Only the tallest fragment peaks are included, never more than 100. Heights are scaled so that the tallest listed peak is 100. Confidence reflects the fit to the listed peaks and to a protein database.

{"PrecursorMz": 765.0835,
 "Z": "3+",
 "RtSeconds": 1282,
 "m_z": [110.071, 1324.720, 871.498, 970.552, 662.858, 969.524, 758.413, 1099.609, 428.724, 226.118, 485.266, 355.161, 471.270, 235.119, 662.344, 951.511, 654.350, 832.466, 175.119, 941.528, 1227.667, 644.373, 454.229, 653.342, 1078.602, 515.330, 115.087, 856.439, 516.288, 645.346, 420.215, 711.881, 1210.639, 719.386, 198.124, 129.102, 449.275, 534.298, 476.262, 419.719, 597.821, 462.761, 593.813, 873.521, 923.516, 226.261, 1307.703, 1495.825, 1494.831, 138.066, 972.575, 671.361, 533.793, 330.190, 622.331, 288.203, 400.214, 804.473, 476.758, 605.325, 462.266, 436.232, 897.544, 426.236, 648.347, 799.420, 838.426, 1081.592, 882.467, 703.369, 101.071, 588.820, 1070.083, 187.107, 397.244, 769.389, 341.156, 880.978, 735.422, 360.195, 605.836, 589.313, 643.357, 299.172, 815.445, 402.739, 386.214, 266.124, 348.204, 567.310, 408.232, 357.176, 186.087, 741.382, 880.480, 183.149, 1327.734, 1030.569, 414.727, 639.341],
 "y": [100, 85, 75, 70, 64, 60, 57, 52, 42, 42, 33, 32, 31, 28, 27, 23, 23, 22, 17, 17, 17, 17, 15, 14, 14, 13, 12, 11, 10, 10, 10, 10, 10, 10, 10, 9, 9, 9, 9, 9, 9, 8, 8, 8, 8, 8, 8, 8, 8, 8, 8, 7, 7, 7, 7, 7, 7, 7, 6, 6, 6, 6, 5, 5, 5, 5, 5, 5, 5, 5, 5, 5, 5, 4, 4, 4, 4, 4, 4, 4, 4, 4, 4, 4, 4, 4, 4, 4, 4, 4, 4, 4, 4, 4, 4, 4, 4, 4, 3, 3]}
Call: HPIK(cm)HQGLPQEVLNENLLR
Confidence in the match: 0.75
Measured neutral mass: 2292.229 Da
Labelled peaks: imm Q at 101.07 | imm H at 110.07 | y1 at 175.12 | int(QG) at 186.09 | int(PQ-CO) at 198.12 | int(PQ) at 226.12 | b2 at 235.12 | int(HQ) at 266.12 | y2 at 288.20 | int(QGL) at 299.17 | b3-H2O at 330.19 | b3 at 348.20 | int(PQE) at 355.16 | int(QEV) at 357.18 | int(PIK(cm)) at 397.24 | b6²⁺ at 400.21 | b7-H2O²⁺ at 419.72 | b7-NH3²⁺ at 420.22 | b7²⁺ at 428.72 | int(HQGL) at 436.23 | int(PQEV) at 454.23 | b8-H2O²⁺ at 476.26 | b8-NH3²⁺ at 476.76 | b8²⁺ at 485.27 | y4 at 515.33 | b4-H2O at 516.29 | b9²⁺ at 533.79 | b4 at 534.30 | int(PQEVL) at 567.31 | b10-H2O²⁺ at 588.82 | b10-NH3²⁺ at 589.31 | b10²⁺ at 597.82 | y5 at 644.37 | y11-NH3²⁺ at 654.35 | b11²⁺ at 662.34 | y11²⁺ at 662.86 | b5 at 671.36 | b12-NH3²⁺ at 703.37 | b12²⁺ at 711.88 | int(PIK(cm)HQG) at 719.39 | y6-NH3 at 741.38 | y6 at 758.41 | b6 at 799.42 | b7-H2O at 838.43 | b7 at 856.44 | y7 at 871.50 | y15²⁺ at 880.48 | y15²⁺ 13C at 880.98 | a8 at 941.53 | b8-H2O at 951.51 | b8 at 969.52 | y18-NH3²⁺ at 1070.08 | y18²⁺ at 1078.60 | y9-H2O at 1081.59 | y9 at 1099.61 | y10-NH3 at 1210.64 | y10 at 1227.67 | y11-NH3 at 1307.70 | y11 at 1324.72 | y13 at 1494.83 | y13 13C at 1495.83

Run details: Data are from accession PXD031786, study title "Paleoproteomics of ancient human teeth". Material from Homo sapiens was analysed. Recorded for this sample: material: ancient tooth. The protease here was trypsin. Tandem mass spectra were obtained on Orbitrap Exploris 480.